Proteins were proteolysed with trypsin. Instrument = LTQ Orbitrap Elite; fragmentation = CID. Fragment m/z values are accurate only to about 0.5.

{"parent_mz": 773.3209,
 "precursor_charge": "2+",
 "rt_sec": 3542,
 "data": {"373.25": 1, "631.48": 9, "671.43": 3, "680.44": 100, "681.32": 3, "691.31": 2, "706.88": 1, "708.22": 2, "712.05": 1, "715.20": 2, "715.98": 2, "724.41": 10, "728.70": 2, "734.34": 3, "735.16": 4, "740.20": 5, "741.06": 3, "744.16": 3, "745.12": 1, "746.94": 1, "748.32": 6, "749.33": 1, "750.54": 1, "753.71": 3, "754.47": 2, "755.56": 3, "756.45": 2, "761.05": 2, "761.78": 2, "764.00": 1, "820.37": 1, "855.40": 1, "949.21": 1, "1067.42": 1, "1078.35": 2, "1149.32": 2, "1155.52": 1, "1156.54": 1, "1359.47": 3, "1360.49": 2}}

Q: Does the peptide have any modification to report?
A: Yes, namely phosphorylation on S12.

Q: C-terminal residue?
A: K, that is, lysine.

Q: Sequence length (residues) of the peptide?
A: Residue count: 13.

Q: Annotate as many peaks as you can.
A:
y11+	1359.47
y11++	680.44
y11-H3PO4++	631.48
y11-H2O++	671.43
prec-H3PO4++	724.41

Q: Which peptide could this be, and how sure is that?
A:
* SVPLAEEEDFDS[Phospho]K	very high

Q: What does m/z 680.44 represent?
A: m/z 680.44 represents y11++, namely the last 11 residues (PLAEEEDFDSK), charge 2+.

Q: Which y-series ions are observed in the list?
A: y11.